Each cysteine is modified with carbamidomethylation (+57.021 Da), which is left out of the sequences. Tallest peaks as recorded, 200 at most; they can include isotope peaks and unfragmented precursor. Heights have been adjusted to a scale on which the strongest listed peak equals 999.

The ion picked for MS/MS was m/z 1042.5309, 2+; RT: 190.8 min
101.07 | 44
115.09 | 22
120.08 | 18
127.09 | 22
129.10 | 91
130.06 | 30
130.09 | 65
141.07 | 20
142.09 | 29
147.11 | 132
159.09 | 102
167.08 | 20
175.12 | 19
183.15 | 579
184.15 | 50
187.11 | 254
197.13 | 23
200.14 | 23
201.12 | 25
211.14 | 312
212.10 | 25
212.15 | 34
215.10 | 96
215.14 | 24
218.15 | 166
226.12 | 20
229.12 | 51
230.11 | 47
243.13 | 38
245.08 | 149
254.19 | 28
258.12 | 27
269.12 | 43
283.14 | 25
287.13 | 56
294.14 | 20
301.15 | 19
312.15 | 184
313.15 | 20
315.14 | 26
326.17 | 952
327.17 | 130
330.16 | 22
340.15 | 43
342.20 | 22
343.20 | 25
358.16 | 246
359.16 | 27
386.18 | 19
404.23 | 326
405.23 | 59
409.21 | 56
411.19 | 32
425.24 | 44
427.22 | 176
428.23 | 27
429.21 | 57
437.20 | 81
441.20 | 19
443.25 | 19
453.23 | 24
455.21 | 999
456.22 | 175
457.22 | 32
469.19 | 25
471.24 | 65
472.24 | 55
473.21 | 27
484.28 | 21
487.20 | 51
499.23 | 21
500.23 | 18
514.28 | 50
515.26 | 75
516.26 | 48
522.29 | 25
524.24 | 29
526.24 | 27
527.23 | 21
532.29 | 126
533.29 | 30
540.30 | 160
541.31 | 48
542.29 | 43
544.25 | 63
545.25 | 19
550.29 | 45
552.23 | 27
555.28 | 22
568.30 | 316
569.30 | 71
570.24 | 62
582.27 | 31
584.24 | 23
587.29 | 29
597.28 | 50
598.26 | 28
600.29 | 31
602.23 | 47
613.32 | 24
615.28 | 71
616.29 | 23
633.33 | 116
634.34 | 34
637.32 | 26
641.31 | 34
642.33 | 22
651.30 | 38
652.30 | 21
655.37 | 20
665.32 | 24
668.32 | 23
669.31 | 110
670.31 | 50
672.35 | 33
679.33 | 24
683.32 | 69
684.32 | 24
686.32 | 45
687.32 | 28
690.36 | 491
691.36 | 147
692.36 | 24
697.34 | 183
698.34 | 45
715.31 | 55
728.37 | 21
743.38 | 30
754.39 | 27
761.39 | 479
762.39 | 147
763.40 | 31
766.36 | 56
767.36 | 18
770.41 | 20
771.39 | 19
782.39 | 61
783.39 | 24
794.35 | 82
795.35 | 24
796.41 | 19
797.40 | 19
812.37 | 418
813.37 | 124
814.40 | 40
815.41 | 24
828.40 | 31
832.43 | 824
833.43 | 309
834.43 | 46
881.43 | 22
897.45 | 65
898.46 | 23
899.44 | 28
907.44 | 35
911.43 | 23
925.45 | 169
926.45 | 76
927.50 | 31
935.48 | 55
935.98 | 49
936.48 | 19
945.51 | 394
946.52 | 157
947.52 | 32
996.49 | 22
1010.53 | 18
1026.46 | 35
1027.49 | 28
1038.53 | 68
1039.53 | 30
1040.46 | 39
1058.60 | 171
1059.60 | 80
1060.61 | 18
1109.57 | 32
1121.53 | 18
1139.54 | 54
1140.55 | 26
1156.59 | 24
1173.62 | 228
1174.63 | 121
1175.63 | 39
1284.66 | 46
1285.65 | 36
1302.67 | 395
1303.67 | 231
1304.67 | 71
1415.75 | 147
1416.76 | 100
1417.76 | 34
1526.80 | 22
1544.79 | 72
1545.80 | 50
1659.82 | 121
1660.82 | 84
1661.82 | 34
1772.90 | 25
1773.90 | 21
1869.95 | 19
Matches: {"DVPLDEIEDLIAAGTQWAK": "confident"}
Modified residues: none
Molecular formula: C93H146N22O32
Theoretical neutral mass: 2083.0474 Da
Precursor error: -0.0 ppm
Share of listed intensity explained: 76%
Backbone bonds with an ion: 17 of 18
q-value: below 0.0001
Source protein: Aspartate-semialdehyde dehydrogenase (asd, A0ABR4RDB9)
Residues: 291-309
Residues the ladder does not order: D1-V2
Ions assigned:
- 101.07: Imm-Q
- 129.10: y1-H2O
- 130.09: y1-NH3
- 147.11: y1
- 159.09: Imm-W
- 183.15: internal PL-CO
- 184.15: internal PL-CO isotope
- 187.11: a2
- 197.13: internal VP
- 200.14: y2-H2O
- 201.12: y2-NH3
- 211.14: internal PL
- 212.10: internal TQ-H2O
- 212.15: internal PL isotope
- 215.10: b2
- 215.14: internal EI-CO
- 218.15: y2
- 229.12: internal LD
- 230.11: internal TQ
- 243.13: internal EI
- 245.08: internal DE
- 258.12: internal WA
- 294.14: b3-H2O
- 301.15: internal AAGT
- 312.15: b3
- 315.14: internal QW
- 326.17: internal PLD
- 327.17: internal PLD isotope
- 342.20: internal DLI
- 358.16: internal LDE
- 359.16: internal LDE isotope
- 386.18: internal QWA
- 404.23: y3
- 405.23: y3 isotope
- 425.24: b4
- 455.21: internal PLDE
- 456.22: internal PLDE isotope
- 457.22: internal PLDE 2nd isotope
- 471.24: internal LDEI
- 473.21: internal GTQW
- 487.20: internal DEIE
- 514.28: y4-H2O
- 515.26: y4-NH3
- 516.26: y4-NH3 isotope
- 532.29: y4
- 533.29: y4 isotope
- 568.30: internal PLDEI
- 569.30: internal PLDEI isotope
- 633.33: y5
- 634.34: y5 isotope
- 641.31: a6
- 651.30: b6-H2O
- 652.30: b6-H2O isotope
- 669.31: b6
- 670.31: b6 isotope
- 672.35: y6-H2O
- 690.36: y6
- 691.36: y6 isotope
- 692.36: y6 2nd isotope
- 697.34: internal PLDEIE
- 698.34: internal PLDEIE isotope
- 743.38: y7-H2O
- 754.39: a7
- 761.39: y7
- 762.39: y7 isotope
- 763.40: y7 2nd isotope
- 782.39: b7
- 783.39: b7 isotope
- 832.43: y8
- 833.43: y8 isotope
- 834.43: y8 2nd isotope
- 911.43: b8
- 927.50: y9-H2O
- 935.48: y17++
- 935.98: y17++ isotope
- 936.48: y17++ 2nd isotope
- 945.51: y9
- 946.52: y9 isotope
- 947.52: y9 2nd isotope
- 1026.46: b9
- 1058.60: y10
- 1059.60: y10 isotope
- 1060.61: y10 2nd isotope
- 1121.53: b10-H2O
- 1139.54: b10
- 1140.55: b10 isotope
- 1173.62: y11
- 1174.63: y11 isotope
- 1175.63: y11 2nd isotope
- 1284.66: y12-H2O
- 1285.65: y12-H2O isotope
- 1302.67: y12
- 1303.67: y12 isotope
- 1304.67: y12 2nd isotope
- 1415.75: y13
- 1416.76: y13 isotope
- 1417.76: y13 2nd isotope
- 1544.79: y14
- 1545.80: y14 isotope
- 1659.82: y15
- 1660.82: y15 isotope
- 1661.82: y15 2nd isotope
- 1772.90: y16
- 1773.90: y16 isotope
- 1869.95: y17

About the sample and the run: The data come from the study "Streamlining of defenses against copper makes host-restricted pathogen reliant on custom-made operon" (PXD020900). Sample origin: Bordetella bronchiseptica. Conditions of this sample: material: cells; medium: Stainer-Scholte medium. enzyme=trypsin. Source instrument: Q Exactive.